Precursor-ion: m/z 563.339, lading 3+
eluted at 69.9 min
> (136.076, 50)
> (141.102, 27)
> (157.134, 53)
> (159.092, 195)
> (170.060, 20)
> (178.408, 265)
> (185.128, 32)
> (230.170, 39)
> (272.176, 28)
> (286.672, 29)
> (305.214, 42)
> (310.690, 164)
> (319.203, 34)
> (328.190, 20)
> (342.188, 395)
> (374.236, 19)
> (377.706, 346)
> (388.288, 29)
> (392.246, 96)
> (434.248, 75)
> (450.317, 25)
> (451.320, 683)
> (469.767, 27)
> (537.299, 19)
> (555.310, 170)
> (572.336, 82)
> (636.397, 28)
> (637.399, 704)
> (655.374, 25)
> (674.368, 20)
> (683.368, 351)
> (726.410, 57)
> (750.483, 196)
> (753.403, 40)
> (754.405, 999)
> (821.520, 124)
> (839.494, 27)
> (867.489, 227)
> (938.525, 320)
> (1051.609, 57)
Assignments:
Imm-Y	136.076
internal-AL-28	157.134
Imm-W	159.092
internal-AL	185.128
tag ion	305.214
y2-17^2+	310.690
y2^2+	319.203
b1	392.246
y1	451.320
b2-18	537.299
b2	555.310
y2	637.399
a3	655.374
b3	683.368
a4	726.410
y3	750.483
b4	754.405
y4	821.520
a5	839.494
b5	867.489
b6	938.525
b7	1051.609
Likeliest peptide: [TMTpro]-SYQALALWK[TMTpro]
How sure: very strong, 99%
Modifications: a TMTpro tag on the N-terminus and a TMTpro tag on K9
Molecular formula: C68[13C]14H128N14[15N]4O19
Monoisotopic mass: 1686.9954 Da
Matched intensity: 75%
Bond coverage: 8 of 8
Source protein: Nuclear pore complex protein Nup155 (NUP155, O75694)
Residues: 788-796
Organism: Homo sapiens
Measured neutral mass: 1686.995 Da
Order not shown by the fragments: none

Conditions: The origin of the sample is Homo sapiens. Sample conditions: strain: HCT116; material: cell lysate; extract: soluble fraction after 48-58 °C heat gradient; multiplexed treatments: water control, O-acetyl-ADP-ribose, ADP-ribose, nicotinamide, NAD, AMP (1 mM each). Protein digestion was performed with trypsin. Fragment spectra were generated by HCD and measured on Orbitrap Fusion Lumos.